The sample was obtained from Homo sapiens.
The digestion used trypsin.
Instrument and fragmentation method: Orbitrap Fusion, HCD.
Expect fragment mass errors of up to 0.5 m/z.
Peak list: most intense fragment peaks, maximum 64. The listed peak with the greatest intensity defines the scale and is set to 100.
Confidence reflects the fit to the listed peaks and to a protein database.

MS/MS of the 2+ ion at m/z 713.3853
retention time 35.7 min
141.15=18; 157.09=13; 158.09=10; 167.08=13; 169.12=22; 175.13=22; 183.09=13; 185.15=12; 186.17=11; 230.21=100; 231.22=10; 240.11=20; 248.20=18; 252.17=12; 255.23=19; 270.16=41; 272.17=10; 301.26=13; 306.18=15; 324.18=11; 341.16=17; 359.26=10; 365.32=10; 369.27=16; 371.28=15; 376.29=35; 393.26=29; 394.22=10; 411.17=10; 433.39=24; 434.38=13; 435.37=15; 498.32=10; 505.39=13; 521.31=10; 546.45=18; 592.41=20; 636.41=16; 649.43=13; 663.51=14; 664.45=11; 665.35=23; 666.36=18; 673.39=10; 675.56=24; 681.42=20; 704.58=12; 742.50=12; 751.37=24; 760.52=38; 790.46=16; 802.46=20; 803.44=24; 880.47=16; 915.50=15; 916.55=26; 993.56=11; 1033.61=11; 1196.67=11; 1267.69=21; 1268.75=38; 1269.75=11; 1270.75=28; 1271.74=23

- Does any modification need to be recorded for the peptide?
  Yes, namely a TMT 6/10/11-plex tag on the N-terminus and a TMT 6/10/11-plex tag on K8.

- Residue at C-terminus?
  Lysine, K.

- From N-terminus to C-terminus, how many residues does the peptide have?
  8 residues in total.

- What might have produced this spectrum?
  [+229.1629]-YQDDELGK[+229.1629] (prob. 99%)

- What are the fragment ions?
  359.26 y1-NH3, 365.32 a1, 376.29 y1, 393.26 b1, 394.22 b1 isotope, 433.39 y2, 521.31 b2, 546.45 y3, 636.41 b3, 675.56 y4, 704.58 p-H2O++, 751.37 b4, 790.46 y5, 880.47 b5, 993.56 b6, 1033.61 y7

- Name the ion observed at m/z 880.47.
  Ion b5 is the peak at m/z 880.47: the first 5 residues (YQDDE), charge 1+.

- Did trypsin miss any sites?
  There are none.

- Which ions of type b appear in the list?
  b1, b2, b3, b4, b5 and b6.

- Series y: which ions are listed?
  y1, y2, y3, y4, y5 and y7.